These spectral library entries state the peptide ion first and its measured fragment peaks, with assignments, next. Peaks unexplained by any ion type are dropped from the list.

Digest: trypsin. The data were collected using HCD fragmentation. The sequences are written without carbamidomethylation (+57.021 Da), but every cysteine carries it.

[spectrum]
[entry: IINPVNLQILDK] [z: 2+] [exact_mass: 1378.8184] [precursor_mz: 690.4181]
- 147.1129=29 [y1+]
- 199.1807=100 [a2+]
- 212.1032=9 [NP internal]
- 227.1759=55 [b2+]
- 228.1349=18 [IN internal]
- 262.1406=12 [y2+]
- 311.1702=19 [NPV internal]
- 341.2208=14 [b3+]
- 375.2237=11 [y3+]
- 488.3093=11 [y4+]
- 520.3125=22 [y9++]
- 552.3152=14 [PVNLQ internal]
- 616.3647=13 [y5+]
- 665.3973=12 [PVNLQI internal]
- 729.4507=11 [y6+]
- 843.5010=34 [y7+]
- 942.5631=15 [y8+]
- 1039.6157=66 [y9+]
- 1153.6600=43 [y10+]
Confidence in the match: high

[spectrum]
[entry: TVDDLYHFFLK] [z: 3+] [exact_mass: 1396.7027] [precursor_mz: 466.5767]
- 147.1132=22 [y1+]
- 173.1289=100 [a2+]
- 201.1240=21 [b2+]
- 204.1363=6 [y3++]
- 231.0601=8 [DD internal]
- 260.1979=12 [y2+]
- 285.1357=7 [HF internal]
- 407.2644=11 [y3+]
- 427.7300=5 [y6++]
- 448.1962=6 [YHF internal]
- 554.3344=13 [y4+]
- 691.3907=12 [y5+]
- 854.4536=12 [y6+]
Confidence in the match: high